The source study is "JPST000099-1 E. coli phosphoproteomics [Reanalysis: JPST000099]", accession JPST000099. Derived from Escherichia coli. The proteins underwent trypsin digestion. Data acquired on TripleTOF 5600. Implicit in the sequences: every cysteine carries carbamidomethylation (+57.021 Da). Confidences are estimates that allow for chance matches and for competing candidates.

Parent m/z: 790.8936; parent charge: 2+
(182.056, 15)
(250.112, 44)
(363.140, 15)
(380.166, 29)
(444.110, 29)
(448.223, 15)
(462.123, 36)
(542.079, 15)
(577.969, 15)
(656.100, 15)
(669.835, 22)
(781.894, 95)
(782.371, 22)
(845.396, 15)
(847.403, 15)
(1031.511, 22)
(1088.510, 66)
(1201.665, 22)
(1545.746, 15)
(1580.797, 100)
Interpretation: QNHLGSVQEEGNLR
Posterior probability: 90%
Theoretical neutral mass: 1579.7703 Da; Share of listed intensity explained: 38%; Backbone bonds with an ion: 4 of 13; Neutral mass: 1579.773 Da
Annotated peaks:
(182.056, 15) unassigned
(250.112, 44) unassigned
(363.140, 15) b3-NH3
(380.166, 29) b3
(444.110, 29) unassigned
(448.223, 15) unassigned
(462.123, 36) unassigned
(542.079, 15) unassigned
(577.969, 15) unassigned
(656.100, 15) unassigned
(669.835, 22) y12^2
(781.894, 95) precursor-H2O^2
(782.371, 22) precursor-NH3^2
(845.396, 15) y7
(847.403, 15) b8-NH3
(1031.511, 22) y9
(1088.510, 66) unassigned
(1201.665, 22) unassigned
(1545.746, 15) unassigned
(1580.797, 100) unassigned